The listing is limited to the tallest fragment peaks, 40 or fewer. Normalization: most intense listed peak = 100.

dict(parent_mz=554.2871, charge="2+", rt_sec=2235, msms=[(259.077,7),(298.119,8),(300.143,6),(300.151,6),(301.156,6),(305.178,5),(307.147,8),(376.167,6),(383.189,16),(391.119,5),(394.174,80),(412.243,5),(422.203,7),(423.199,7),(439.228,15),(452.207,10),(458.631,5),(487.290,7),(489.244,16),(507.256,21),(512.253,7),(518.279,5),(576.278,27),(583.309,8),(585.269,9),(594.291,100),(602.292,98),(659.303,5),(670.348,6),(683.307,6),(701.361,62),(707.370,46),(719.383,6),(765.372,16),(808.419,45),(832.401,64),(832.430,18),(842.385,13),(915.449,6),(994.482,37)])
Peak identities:
* 394.174 = y3
* 507.256 = y4
* 594.291 = y5
* 707.370 = y6
* 808.419 = y7
* 994.482 = y9
* 300.151 = b3
* 376.167 = y3-H2O
* 489.244 = y4-H2O
* 576.278 = y5-H2O
* 383.189 = b4-H2O
* 583.309 = b6-H2O
Best candidate: LGETLSLSC[Carbamidomethyl]K
Certainty: high, 99%
Modifications: carbamidomethylation on C9 | Elemental formula: C46H82N12O17S | Theoretical neutral mass: 1106.5642 Da | Mass error: -4.1 ppm | Bond coverage: 6 of 9 | Protein match: Ig-like domain-containing protein (A0A673XRY0) | Location: 9-18 | Neutral mass: 1106.560 Da

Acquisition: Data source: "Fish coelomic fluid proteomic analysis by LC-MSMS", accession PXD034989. Protease: trypsin. Recorded on timsTOF Pro.